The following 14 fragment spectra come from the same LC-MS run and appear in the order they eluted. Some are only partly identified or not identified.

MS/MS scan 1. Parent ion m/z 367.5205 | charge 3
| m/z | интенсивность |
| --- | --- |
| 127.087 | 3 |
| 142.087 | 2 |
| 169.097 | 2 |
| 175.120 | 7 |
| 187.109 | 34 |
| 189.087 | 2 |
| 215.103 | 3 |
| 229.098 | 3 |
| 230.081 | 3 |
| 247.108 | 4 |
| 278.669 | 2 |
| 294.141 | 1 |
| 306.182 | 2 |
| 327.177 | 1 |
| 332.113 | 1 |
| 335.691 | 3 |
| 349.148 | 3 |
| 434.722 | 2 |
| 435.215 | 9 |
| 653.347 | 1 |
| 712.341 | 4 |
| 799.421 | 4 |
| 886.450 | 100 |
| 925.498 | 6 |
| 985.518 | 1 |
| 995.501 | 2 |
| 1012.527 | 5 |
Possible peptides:
  DVRARDGGSPA | 0.55
Marked peaks: y2-H2O at 169.097; y2 at 187.109; b2 at 215.103; y9-H2O²⁺ at 434.722; y9-NH3²⁺ at 435.215; y8-H2O at 712.341; y9 at 886.450; y10 at 985.518

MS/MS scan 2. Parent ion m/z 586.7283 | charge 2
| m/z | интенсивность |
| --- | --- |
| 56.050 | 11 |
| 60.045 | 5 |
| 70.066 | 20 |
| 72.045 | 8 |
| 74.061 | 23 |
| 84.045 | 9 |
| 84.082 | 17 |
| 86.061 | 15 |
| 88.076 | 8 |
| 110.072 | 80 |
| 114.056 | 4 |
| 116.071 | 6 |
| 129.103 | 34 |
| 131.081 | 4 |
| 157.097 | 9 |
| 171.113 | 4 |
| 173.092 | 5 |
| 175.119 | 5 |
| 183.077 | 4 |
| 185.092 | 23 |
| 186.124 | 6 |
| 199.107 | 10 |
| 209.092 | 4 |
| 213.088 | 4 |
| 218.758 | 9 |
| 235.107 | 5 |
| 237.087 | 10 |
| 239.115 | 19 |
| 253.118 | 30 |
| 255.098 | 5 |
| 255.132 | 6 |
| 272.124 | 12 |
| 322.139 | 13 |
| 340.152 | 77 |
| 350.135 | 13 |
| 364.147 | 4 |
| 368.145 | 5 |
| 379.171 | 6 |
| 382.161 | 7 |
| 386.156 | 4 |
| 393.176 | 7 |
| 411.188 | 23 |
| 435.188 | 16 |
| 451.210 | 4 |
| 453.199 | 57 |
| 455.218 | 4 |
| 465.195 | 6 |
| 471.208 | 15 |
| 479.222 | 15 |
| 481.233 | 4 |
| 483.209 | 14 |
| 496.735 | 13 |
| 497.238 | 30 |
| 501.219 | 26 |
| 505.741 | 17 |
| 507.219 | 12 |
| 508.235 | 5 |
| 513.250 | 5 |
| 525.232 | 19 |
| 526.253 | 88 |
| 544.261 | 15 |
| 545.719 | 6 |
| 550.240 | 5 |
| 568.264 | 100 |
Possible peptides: no peptide assigned

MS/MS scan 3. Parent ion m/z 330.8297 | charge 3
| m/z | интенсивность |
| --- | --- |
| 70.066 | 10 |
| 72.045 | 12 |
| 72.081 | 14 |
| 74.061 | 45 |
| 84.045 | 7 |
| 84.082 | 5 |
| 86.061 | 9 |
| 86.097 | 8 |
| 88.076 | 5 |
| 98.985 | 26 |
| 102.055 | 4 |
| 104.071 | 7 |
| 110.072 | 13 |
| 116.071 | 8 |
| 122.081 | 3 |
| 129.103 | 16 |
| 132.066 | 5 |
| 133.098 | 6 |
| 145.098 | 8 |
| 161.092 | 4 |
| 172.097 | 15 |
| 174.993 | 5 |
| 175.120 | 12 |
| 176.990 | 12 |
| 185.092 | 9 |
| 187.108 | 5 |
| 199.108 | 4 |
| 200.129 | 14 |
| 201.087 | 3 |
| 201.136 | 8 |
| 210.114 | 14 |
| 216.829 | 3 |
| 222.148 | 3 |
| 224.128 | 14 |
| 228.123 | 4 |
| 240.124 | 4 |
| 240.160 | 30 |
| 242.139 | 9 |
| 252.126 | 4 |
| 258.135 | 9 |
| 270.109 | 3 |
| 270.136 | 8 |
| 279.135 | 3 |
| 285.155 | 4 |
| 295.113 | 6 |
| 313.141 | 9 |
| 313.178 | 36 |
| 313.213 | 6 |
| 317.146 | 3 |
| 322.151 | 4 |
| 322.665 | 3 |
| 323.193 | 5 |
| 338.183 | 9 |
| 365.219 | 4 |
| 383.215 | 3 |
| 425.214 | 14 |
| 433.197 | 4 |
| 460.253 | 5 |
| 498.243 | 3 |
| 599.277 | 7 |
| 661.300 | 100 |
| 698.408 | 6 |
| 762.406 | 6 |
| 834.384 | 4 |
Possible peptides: unknown

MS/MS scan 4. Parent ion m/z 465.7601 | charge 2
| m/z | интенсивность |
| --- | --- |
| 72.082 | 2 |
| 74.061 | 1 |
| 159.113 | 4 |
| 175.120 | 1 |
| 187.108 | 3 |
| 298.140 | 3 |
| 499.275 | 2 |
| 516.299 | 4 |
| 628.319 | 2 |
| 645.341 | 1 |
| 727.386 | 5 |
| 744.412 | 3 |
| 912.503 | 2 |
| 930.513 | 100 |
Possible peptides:
  SVVERNAR | 0.95
Cleavages seen: 4 of 7
Marked peaks: Imm-V at 72.082; a2 at 159.113; y1 at 175.120; b2 at 187.108; y4-NH3 at 499.275; y4 at 516.299; y5-NH3 at 628.319; y5 at 645.341; y6-NH3 at 727.386; y6 at 744.412; precursor at 930.513

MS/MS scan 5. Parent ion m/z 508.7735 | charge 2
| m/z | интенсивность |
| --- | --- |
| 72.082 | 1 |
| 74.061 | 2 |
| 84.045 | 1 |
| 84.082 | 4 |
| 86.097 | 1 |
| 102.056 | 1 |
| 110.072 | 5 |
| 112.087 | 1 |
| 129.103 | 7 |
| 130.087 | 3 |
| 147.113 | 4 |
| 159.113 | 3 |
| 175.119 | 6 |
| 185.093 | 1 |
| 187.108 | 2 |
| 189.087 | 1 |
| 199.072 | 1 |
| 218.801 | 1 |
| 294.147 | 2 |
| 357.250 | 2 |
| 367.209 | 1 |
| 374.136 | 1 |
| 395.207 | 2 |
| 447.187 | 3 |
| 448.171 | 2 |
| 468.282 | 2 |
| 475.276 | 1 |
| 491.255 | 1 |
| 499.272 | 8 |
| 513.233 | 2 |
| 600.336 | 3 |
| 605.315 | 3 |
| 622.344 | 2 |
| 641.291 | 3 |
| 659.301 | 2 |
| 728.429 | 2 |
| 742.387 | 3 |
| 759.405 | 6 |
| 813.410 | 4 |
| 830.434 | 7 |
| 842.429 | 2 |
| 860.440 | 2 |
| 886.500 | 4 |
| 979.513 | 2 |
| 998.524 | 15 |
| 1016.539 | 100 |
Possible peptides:
  SVAHFGSRR | 0.90
Cleavages seen: 5 of 8
Marked peaks: Imm-V at 72.082; Imm-H at 110.072; Imm-R-NH3 at 112.087; a2 at 159.113; y1 at 175.119; b2 at 187.108; a4 at 367.209; b4 at 395.207; y4 at 475.276; y5-NH3 at 605.315; y5 at 622.344; y6 at 759.405; y7-NH3 at 813.410; y7 at 830.434; b8 at 842.429; precursor at 1016.539

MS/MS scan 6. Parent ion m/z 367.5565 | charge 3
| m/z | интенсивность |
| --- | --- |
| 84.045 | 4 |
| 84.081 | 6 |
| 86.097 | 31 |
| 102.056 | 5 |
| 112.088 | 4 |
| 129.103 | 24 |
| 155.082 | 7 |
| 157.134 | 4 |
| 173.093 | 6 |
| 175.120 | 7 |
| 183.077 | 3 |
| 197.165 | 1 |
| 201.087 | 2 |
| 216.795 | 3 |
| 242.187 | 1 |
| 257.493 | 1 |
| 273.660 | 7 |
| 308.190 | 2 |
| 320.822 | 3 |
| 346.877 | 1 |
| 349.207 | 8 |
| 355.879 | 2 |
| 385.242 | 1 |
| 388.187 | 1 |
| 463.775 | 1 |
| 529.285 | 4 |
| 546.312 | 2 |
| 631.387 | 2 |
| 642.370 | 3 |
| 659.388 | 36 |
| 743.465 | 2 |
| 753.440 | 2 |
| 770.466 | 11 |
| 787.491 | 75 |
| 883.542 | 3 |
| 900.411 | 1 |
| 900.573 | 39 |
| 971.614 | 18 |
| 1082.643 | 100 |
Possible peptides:
  EAIKITNRR | 0.95
Cleavages seen: 5 of 8
Marked peaks: Imm-E-H2O at 84.045; Imm-K-NH3 at 84.081; Imm-L/I at 86.097; a1 at 102.056; Imm-R-NH3 at 112.088; a2 at 173.093; y1 at 175.120; b2-H2O at 183.077; b2 at 201.087; internal IK at 242.187; y4²⁺ at 273.660; y6-H2O²⁺ at 385.242; b8²⁺ at 463.775; y4-NH3 at 529.285; y4 at 546.312; y5-NH3 at 642.370; y6-NH3 at 770.466; y6 at 787.491; y7-NH3 at 883.542; y7 at 900.573; y8 at 971.614

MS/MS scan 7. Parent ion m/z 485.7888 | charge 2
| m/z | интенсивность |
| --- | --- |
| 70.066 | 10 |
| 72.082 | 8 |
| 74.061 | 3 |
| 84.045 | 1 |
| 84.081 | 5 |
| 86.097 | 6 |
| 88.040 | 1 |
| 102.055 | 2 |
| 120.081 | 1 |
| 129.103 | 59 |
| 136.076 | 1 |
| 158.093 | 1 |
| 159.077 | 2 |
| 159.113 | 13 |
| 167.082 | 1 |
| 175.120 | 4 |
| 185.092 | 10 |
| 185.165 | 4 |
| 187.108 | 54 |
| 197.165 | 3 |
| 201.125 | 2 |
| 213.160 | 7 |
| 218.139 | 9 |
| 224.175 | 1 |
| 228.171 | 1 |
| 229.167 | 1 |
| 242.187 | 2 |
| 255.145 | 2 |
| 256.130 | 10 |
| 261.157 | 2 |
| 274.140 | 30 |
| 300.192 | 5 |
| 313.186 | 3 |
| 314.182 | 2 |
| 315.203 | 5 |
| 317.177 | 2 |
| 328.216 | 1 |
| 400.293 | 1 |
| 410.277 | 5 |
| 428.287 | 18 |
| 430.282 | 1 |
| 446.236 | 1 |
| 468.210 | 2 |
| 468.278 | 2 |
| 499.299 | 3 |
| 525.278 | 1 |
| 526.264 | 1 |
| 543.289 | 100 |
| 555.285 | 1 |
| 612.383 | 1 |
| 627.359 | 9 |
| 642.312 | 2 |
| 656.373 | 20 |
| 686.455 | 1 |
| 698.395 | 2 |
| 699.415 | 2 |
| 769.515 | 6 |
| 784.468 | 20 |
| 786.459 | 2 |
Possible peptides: none found

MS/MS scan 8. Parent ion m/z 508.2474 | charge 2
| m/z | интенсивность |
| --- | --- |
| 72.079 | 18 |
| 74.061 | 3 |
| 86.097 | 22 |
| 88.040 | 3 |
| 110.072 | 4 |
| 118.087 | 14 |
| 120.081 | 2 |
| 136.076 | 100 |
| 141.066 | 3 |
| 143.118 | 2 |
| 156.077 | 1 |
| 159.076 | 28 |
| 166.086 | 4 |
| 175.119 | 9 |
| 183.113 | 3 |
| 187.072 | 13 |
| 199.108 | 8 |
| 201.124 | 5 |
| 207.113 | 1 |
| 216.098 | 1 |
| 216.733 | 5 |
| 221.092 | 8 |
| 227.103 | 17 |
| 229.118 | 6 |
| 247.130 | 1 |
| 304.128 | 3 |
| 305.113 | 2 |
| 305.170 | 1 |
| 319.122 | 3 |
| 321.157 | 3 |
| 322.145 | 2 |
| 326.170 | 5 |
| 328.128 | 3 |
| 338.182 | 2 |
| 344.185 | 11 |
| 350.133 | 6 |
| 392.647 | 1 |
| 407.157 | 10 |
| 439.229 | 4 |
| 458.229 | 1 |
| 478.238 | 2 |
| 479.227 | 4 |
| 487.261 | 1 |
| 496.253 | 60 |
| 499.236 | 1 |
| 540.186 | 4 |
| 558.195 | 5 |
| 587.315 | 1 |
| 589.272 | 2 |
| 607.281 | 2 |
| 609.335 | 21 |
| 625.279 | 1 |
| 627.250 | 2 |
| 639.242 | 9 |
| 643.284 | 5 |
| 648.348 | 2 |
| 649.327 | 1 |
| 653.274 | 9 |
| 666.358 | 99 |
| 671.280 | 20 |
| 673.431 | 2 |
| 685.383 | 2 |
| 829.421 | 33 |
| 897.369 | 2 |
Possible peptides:
  DAYGIGTYR | 0.98
Cleavages seen: 7 of 8
Marked peaks: Imm-T at 74.061; Imm-L/I at 86.097; a1 at 88.040; Imm-Y at 136.076; a2 at 159.076; y1 at 175.119; b2 at 187.072; internal YG at 221.092; y5²⁺ at 305.170; y2-NH3 at 321.157; y2 at 338.182; b3 at 350.133; b4 at 407.157; y3 at 439.229; y4-H2O at 478.238; y4-NH3 at 479.227; y4 at 496.253; precursor-H2O²⁺ at 499.236; y5 at 609.335; y6-H2O at 648.348; y6-NH3 at 649.327; y6 at 666.358; y7 at 829.421

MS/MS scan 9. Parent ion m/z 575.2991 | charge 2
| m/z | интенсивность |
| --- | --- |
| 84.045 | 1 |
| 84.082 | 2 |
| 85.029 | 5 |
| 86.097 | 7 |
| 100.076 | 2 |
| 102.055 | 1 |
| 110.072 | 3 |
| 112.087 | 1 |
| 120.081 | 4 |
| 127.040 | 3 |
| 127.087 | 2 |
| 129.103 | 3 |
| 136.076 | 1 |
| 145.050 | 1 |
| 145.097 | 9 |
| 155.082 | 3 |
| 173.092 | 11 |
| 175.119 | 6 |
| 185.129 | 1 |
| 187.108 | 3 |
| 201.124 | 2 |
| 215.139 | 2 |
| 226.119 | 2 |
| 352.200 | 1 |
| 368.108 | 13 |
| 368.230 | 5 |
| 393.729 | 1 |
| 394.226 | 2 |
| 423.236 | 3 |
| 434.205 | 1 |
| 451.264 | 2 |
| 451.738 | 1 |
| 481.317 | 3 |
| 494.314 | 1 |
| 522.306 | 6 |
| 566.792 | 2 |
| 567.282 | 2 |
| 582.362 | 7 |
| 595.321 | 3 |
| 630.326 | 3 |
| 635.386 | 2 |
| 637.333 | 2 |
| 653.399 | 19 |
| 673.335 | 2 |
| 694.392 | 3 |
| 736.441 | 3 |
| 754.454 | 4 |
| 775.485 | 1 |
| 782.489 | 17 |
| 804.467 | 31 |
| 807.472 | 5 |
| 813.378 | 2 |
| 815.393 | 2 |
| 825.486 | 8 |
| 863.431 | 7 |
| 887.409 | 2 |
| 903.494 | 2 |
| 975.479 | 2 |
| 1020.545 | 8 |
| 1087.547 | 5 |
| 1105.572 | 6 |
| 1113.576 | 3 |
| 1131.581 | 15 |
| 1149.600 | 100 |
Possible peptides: no peptide assigned

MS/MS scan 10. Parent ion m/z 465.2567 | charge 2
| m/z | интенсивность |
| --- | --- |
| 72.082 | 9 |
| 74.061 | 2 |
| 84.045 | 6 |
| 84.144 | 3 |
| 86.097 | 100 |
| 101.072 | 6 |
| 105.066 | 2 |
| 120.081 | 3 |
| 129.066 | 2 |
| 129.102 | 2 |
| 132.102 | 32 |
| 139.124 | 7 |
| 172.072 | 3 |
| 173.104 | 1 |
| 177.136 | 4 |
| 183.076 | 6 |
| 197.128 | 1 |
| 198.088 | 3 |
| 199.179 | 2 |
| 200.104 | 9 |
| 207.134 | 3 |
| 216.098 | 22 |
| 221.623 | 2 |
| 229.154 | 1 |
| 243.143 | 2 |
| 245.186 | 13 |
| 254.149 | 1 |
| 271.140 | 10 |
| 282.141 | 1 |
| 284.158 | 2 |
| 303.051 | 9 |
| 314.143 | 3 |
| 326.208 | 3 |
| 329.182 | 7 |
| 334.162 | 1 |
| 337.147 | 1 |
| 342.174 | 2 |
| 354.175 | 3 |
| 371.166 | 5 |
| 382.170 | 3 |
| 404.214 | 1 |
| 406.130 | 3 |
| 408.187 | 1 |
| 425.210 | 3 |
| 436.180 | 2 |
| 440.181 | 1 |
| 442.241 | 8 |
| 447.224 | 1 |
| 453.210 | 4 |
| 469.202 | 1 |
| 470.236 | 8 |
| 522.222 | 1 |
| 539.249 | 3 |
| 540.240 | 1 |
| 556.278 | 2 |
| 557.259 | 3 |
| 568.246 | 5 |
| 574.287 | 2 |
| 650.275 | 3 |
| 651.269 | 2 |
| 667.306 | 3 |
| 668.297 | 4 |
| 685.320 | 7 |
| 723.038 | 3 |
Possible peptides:
  AQNGVSQLI | 0.90
Cleavages seen: 7 of 8
Marked peaks: Imm-V at 72.082; Imm-Q-NH3 at 84.045; Imm-L/I at 86.097; Imm-Q at 101.072; y1 at 132.102; internal NG at 172.072; b2-NH3 at 183.076; internal SQ-H2O at 198.088; b2 at 200.104; internal SQ at 216.098; y2 at 245.186; internal NGV at 271.140; b3 at 314.143; internal SQL at 329.182; b4 at 371.166; a5 at 442.241; b5-NH3 at 453.210; b5 at 470.236; b6-H2O at 539.249; b6-NH3 at 540.240; b6 at 557.259; b7-H2O at 667.306; b7-NH3 at 668.297; b7 at 685.320

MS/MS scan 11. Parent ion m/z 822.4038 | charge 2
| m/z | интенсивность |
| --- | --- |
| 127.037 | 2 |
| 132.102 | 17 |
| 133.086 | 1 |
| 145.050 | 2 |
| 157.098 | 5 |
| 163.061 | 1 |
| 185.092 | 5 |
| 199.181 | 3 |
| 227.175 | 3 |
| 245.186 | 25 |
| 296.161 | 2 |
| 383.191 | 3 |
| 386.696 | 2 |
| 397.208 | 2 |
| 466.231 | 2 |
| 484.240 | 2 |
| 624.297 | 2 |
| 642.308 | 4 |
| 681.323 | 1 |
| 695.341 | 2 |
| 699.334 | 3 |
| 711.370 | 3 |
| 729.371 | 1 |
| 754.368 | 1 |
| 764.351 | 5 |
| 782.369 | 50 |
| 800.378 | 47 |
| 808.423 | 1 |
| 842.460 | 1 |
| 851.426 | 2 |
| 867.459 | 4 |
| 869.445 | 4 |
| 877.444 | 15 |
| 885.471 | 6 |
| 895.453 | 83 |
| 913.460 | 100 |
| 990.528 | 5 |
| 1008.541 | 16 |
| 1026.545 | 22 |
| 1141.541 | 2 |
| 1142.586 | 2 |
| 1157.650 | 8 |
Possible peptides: not identified

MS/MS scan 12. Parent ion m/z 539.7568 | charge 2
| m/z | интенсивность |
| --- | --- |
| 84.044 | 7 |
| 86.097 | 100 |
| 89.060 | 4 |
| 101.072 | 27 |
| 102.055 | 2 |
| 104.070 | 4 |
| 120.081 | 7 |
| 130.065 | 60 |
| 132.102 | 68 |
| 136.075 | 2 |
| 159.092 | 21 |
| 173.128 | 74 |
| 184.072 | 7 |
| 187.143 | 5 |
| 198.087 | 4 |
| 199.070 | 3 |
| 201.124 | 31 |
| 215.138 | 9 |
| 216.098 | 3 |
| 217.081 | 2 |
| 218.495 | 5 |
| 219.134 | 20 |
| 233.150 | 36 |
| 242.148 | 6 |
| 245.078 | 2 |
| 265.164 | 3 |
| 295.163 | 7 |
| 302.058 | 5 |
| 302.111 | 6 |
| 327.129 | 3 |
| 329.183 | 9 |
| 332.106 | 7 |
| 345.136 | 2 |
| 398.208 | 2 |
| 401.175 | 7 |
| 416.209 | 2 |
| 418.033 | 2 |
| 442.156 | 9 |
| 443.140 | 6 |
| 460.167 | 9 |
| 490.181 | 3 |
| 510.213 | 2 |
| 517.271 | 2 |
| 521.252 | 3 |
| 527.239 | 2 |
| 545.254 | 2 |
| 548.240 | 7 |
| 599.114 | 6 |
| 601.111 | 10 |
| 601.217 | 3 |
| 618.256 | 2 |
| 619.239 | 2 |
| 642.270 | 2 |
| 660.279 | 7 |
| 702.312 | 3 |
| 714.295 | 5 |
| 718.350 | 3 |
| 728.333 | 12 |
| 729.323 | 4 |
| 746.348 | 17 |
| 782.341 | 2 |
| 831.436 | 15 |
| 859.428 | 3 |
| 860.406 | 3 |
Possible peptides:
  SLQSEDWTL | 0.90
Cleavages seen: 7 of 8
Marked peaks: Imm-E-H2O at 84.044; Imm-L/I at 86.097; Imm-Q at 101.072; Imm-E at 102.055; y1 at 132.102; Imm-W at 159.092; a2 at 173.128; internal QS-H2O at 198.087; internal SE-H2O at 199.070; b2 at 201.124; y2-H2O at 215.138; internal QS at 216.098; internal SE at 217.081; y2 at 233.150; internal LQ at 242.148; internal ED at 245.078; internal DW at 302.111; b3 at 329.183; internal SED at 332.106; b4-H2O at 398.208; b4 at 416.209; internal QSED at 460.167; b5-H2O at 527.239; b5 at 545.254; b6-H2O at 642.270; b6 at 660.279

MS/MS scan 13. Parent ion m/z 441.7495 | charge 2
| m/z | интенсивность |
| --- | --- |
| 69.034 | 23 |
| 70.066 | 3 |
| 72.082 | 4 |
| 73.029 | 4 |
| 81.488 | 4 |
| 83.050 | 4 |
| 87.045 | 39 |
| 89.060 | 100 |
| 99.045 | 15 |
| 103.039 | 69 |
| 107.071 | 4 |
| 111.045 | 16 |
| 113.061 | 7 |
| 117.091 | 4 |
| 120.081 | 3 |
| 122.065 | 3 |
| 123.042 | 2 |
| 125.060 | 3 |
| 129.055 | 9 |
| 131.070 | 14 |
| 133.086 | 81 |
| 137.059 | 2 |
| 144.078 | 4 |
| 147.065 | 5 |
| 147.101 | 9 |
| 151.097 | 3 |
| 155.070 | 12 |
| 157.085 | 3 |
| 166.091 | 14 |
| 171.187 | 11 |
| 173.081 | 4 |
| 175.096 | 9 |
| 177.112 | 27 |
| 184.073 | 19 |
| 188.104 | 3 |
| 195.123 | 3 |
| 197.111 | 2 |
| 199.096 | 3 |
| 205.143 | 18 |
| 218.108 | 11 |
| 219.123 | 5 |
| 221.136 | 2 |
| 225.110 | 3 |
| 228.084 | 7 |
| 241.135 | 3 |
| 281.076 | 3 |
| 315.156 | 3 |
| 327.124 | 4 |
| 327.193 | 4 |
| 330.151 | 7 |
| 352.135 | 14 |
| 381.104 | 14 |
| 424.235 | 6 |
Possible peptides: no reliable match

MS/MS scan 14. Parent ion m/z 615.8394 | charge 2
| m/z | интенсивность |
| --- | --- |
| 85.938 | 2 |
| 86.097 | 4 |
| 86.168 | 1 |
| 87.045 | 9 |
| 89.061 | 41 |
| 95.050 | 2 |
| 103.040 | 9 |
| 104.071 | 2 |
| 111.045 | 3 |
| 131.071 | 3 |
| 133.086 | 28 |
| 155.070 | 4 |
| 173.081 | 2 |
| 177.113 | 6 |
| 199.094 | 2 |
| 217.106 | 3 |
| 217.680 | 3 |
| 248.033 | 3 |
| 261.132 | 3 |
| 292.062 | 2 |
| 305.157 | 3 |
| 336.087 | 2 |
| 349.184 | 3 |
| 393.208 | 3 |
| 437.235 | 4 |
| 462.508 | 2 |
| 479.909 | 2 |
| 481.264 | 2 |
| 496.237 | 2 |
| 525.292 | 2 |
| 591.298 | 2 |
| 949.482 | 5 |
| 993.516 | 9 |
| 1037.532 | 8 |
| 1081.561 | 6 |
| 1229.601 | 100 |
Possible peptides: unassigned

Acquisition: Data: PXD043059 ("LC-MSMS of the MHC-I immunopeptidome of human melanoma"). The sample under study is from Homo sapiens. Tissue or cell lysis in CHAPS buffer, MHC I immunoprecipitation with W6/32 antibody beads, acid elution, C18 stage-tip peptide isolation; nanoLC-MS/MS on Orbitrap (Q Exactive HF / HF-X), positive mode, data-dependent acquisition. Recorded for this sample: extract: MHC class I immunoprecipitated peptides. The peptides were analyzed without enzymatic digestion.